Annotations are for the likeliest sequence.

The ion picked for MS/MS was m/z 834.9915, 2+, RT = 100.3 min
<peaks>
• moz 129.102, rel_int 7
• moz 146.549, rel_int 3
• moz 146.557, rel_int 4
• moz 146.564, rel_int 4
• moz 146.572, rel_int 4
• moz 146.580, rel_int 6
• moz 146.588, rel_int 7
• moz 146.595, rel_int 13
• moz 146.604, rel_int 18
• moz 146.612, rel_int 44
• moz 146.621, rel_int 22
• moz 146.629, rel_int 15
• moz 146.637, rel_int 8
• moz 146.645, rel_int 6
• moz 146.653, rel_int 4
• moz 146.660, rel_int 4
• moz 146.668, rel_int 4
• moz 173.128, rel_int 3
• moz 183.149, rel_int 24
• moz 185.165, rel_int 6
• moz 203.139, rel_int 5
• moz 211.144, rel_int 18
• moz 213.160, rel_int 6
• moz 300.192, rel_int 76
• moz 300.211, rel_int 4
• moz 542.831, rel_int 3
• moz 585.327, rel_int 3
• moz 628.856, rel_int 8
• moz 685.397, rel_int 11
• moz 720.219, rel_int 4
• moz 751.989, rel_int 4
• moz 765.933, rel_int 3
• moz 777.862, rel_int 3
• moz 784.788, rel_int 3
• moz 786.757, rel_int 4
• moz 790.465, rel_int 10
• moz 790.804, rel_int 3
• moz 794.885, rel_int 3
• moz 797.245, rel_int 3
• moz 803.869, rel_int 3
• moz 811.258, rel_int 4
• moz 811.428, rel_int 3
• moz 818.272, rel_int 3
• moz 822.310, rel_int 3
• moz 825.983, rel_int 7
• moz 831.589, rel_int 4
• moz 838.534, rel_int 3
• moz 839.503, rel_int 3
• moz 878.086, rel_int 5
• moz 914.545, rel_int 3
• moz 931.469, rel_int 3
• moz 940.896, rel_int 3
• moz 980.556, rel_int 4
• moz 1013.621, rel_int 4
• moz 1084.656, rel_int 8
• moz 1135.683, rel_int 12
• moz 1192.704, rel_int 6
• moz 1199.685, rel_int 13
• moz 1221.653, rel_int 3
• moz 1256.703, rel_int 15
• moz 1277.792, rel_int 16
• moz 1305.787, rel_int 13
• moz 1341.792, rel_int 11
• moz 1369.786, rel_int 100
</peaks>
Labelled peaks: y2 +LA at 203.139, y3 +P at 300.192, y6 +DGL at 585.327, b2 +VL at 213.160, b8 at 914.545, b9 +V at 1013.621, b10 +A at 1084.656, b10 2+ at 542.831, b11 +D at 1199.685, b12 +G at 1256.703, b12 2+ at 628.856, b13 +L at 1369.786, b13 2+ at 685.397, b15 2+ +PL at 790.465, b11-CH4SO at 1135.683, b12-CH4SO at 1192.704, b13-CH4SO at 1305.787, a2 at 185.165, a13 at 1341.792, prec-H2O 2+ at 825.983, int(LP-CO) at 183.149, int(LP) at 211.144
Putative peptide: VLLTM[Oxidation]IARVADGLPLA 0.99
Modified residues: oxidation on M5; Molecular formula: C75H133N19O21S; Calculated monoisotopic mass: 1667.9644 Da; Error: +2.4 ppm; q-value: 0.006; Organism: Homo sapiens; Order taken from the database: V1-L2, L3-R8

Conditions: The sample under study is from Homo sapiens. The study characterises the HLA class I immunopeptidome of an Ewing sarcoma cell line expressing HLA-A*02:01 to find presented epitopes of the tumour-associated antigen LOXHD1. Cells were analysed before and after interferon gamma exposure, and the eluted peptides were fractionated into pools before LC-MS. Digestion protocol: none (no protease). Note that the data were acquired on Orbitrap Fusion with HCD fragmentation.